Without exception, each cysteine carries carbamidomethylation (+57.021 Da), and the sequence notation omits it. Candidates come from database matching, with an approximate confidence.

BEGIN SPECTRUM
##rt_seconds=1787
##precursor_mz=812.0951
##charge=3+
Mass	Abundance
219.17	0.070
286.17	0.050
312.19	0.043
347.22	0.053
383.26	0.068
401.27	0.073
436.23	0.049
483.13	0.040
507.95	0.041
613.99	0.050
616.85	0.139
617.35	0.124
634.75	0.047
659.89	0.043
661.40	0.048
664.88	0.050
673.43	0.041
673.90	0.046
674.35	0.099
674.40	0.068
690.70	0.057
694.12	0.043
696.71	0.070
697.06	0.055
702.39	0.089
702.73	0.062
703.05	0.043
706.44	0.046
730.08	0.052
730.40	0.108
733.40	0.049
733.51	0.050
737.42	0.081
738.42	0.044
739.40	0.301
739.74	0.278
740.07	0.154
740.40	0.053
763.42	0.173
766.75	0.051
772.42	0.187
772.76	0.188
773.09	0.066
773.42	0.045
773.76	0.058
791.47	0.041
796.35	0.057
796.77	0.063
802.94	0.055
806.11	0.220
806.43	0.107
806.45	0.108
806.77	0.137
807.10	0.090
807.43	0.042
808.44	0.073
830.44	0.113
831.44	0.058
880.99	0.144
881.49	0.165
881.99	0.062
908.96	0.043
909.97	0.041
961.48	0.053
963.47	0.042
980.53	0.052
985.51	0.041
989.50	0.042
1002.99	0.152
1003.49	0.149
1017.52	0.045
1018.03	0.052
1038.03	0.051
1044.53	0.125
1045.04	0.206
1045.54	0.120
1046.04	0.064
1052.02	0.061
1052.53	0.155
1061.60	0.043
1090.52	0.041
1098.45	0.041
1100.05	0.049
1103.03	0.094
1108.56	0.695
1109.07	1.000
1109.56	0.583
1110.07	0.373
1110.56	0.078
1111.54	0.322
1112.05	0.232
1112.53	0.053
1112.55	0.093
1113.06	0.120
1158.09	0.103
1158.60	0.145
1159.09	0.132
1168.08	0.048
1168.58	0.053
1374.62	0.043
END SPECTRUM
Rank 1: VLSTPAHIQIGDIQMRPTEQVT
Probability correct: 0.99
Modified residues: none
Formula: C105H176N30O34S
Mass error: -2.1 ppm
Bond coverage: 13 of 21
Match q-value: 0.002
Species: Homo sapiens
Observed mass: 2433.263 Da
Residues whose order the peaks leave open: S3-T4, P5-H7, Q9-I10, G11-D12, I13-Q14, P17-E19
Labelled peaks: 219.17 y2, 347.22 y3, 383.26 b4-H2O, 401.27 b4, 616.85 b12^2, 674.35 y6, 706.44 b7, 737.42 b14^2, 739.40 b20^3, 772.76 b21^3, 802.94 b15^2, 806.11 precursor-H2O^3, 808.44 y14^2, 830.44 y7, 831.44 y7 isotope, 880.99 b16^2, 961.48 y8, 1017.52 y18^2, 1045.04 b19^2, 1109.07 b20^2, 1111.54 y20^2, 1158.60 b21^2, 1159.09 y21-H2O^2, 1168.08 y21^2, 1374.62 y12

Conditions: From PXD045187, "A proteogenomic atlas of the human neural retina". Taxonomy: Homo sapiens. Sample conditions: material: neural retina; clinical group: healthy (no visual impairment). Enzyme: chymotrypsin. The measurements were made on timsTOF Pro 2. Fragments were measured at unit resolution, so match them within 0.5 m/z.